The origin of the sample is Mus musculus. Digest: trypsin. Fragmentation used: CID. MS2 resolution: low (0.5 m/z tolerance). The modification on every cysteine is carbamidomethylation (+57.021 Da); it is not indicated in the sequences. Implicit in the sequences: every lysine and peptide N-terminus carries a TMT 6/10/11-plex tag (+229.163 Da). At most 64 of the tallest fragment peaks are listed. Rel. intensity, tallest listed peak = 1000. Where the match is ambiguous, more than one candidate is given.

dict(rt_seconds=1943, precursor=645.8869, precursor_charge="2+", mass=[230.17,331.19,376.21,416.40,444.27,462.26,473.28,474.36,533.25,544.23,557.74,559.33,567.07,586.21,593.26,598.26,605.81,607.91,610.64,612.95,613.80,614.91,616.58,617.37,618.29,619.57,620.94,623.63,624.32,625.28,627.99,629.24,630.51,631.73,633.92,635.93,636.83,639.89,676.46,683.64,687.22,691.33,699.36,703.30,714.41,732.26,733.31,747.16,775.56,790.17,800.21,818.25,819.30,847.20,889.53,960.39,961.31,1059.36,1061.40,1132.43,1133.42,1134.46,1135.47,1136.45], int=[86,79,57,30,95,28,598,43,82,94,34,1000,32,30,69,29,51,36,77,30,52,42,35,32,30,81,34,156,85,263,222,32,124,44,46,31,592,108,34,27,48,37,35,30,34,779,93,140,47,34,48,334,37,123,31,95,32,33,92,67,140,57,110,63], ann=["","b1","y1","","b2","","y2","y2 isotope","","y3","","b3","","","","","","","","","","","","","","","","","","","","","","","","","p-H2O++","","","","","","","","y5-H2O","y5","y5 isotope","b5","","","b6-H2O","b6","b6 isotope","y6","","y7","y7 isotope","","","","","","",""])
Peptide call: TLDSTAPK, high
PTMs: only the fixed ones
Precursor mass error: -0.3 ppm
Bond coverage: 6 of 7
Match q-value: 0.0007
From protein: Unconventional myosin-IXa (Myo9a, Q8C170)
Organism: Mus musculus
Precursor neutral mass: 1289.759 Da